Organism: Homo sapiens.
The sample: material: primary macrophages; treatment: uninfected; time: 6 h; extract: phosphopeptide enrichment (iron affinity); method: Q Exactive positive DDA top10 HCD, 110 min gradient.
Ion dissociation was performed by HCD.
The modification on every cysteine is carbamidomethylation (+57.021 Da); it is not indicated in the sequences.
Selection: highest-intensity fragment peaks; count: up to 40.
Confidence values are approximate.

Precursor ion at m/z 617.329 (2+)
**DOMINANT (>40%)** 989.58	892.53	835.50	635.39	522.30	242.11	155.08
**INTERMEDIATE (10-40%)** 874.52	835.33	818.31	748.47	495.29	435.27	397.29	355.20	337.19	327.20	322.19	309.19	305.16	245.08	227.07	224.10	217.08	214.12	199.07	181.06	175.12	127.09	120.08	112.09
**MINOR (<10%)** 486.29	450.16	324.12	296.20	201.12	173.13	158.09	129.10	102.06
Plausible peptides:
#1 EDPGSLLSLFR	99%
Modified residues: none; Theoretical neutral mass: 1232.6401 Da; Protein: Amino acid transporter heavy chain SLC3A2 (SLC3A2, P08195); Organism: Homo sapiens; Precursor neutral mass: 1232.643 Da; Residues whose order the peaks leave open: E1-D2
What each peak is:
- a1+, 102.06
- imm R-NH3, 112.09
- imm F, 120.08
- internal PG-CO, 127.09
- internal PG, 155.08
- y1-NH3+, 158.09
- internal SL-CO, 173.13
- y1+, 175.12
- internal SL, 201.12
- a2+, 217.08
- internal PGS-H2O, 224.10
- b2-H2O+, 227.07
- internal PGS, 242.11
- b2+, 245.08
- y2-NH3+, 305.16
- y5-H2O++, 309.19
- y2+, 322.19
- b3-H2O+, 324.12
- internal PGSL, 355.20
- y3+, 435.27
- y9-H2O++, 486.29
- y9++, 495.29
- y4+, 522.30
- y5+, 635.39
- y6+, 748.47
- y7+, 835.50
- y8-H2O+, 874.52
- y8+, 892.53
- y9+, 989.58